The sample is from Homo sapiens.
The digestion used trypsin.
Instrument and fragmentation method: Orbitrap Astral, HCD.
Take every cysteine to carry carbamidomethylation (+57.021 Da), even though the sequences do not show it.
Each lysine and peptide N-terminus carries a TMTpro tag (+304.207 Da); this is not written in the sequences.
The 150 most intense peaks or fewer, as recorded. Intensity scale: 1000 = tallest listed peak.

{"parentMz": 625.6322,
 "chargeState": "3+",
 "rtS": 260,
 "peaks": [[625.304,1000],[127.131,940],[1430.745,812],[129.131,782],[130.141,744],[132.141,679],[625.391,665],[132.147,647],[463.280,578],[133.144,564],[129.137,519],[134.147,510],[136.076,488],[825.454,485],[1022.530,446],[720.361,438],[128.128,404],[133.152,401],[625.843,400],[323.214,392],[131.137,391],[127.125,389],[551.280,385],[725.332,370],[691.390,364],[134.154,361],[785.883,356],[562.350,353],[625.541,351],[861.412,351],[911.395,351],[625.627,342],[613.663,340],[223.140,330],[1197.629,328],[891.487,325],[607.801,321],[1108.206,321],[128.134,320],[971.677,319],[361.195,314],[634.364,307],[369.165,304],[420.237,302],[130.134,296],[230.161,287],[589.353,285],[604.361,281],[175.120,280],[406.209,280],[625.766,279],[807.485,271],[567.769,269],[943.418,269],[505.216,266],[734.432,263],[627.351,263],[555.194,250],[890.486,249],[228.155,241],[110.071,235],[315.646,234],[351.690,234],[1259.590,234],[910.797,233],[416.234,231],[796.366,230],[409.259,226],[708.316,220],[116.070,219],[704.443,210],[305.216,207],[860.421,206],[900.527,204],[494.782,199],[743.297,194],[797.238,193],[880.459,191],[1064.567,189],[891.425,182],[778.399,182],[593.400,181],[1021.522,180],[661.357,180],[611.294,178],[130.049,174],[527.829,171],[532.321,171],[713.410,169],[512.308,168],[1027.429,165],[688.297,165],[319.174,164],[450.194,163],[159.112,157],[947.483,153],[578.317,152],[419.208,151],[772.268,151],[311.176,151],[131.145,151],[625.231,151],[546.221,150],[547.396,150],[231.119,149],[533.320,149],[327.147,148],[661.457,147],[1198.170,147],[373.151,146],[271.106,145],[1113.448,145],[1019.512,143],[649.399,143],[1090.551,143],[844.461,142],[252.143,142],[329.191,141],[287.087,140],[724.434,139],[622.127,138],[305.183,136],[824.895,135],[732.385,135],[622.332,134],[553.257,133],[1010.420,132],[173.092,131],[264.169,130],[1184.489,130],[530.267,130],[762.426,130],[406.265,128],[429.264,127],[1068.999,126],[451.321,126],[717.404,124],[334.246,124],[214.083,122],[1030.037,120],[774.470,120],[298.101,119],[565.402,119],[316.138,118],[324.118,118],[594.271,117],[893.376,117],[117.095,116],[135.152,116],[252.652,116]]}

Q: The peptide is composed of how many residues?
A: Peptide length = 14 residues.

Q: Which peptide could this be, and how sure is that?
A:
1. TGVEASDDANSYWR (confident, 99%)

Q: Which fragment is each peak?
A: 127.125 -> reporter ion, 127.131 -> reporter ion, 128.128 -> reporter ion, 128.134 -> reporter ion, 129.131 -> reporter ion, 129.137 -> reporter ion, 130.134 -> reporter ion, 130.141 -> reporter ion, 131.137 -> reporter ion, 131.145 -> reporter ion, 132.141 -> reporter ion, 132.147 -> reporter ion, 133.144 -> reporter ion, 133.152 -> reporter ion, 134.147 -> reporter ion, 134.154 -> reporter ion, 135.152 -> reporter ion, 136.076 -> immonium Y, 175.120 -> y(1), 361.195 -> y(2), 406.265 -> b(1), 463.280 -> b(2), 562.350 -> b(3), 594.271 -> y(4)-NH3, 611.294 -> y(4), 625.627 -> prec³⁺, 691.390 -> b(4), 708.316 -> y(5)-NH3, 725.332 -> y(5), 734.432 -> a(5), 762.426 -> b(5), 796.366 -> y(6), 893.376 -> y(7)-H2O, 911.395 -> y(7), 1113.448 -> y(9), 1184.489 -> y(10)